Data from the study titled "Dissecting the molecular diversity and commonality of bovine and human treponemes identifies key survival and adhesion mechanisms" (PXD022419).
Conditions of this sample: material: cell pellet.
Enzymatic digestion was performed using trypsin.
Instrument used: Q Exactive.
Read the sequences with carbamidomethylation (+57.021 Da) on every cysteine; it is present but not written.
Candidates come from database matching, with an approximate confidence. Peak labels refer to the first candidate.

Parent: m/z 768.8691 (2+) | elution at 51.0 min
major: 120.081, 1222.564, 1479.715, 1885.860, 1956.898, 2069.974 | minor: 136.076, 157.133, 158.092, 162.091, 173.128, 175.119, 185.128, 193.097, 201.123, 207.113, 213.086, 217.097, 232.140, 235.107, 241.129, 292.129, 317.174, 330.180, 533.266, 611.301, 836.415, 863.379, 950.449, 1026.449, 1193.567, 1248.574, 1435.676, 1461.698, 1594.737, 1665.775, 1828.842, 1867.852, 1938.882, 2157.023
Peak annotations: 611.30 is y5, 836.42 is y7, 950.45 is y8, 1193.57 is y10, 213.09 is b2-H2O, 136.08 is imm. Y
Assignment: ETIGWNPQYSDVK (fairly high)
Chemical formula: C69H101N17O23
Calculated mass: 1535.7256 Da
Matched intensity: 6%
Source protein: UDP-glucose 4-epimerase (HMPREF9195_00895, A0AA87TFC4)
Measured neutral mass: 1535.724 Da
Order taken from the database: E1-I3, G4-W5, P7-Q8, Y9-K13
Probably mixed in: FSIAGYADTRPVYSNETAEGR/3 at m/z 768.70, with 175.12 is y1, 232.14 is y2, 235.11 is b2, 533.27 is y5, 863.38 is y8, 1026.45 is y9, 1222.56 is y11, 1479.72 is y13, 1594.74 is y14, 1665.78 is y15, 1828.84 is y16, 1885.86 is y17, 1956.90 is y18, 2157.02 is y20